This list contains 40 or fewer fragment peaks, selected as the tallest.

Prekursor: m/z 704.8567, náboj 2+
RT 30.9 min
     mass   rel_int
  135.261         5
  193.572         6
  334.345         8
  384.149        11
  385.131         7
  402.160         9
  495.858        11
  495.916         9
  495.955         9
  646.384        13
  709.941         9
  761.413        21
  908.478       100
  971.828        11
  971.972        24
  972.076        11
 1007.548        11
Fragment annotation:
646.38	y6+
761.41	y7+ +D
908.48	y8+ +F
1007.55	y9+ +V
402.16	b4+
384.15	b4-H2O+
385.13	b4-NH3+
Proposed peptides:
  ANDTVFDLSSLAR [90%]
PTMs: none
Molecular formula: C60H97N17O22
Theoretical neutral mass: 1407.6994 Da
Explained intensity: 63%
Bond coverage: 4 of 12
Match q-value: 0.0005
Observed mass: 1407.699 Da
Order not shown by the fragments: A1-T4, L8-R13

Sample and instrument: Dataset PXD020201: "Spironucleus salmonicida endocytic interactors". The sample was prepared from Spironucleus salmonicida. Protease for the digest: trypsin. The spectra were recorded on Orbitrap Fusion Lumos.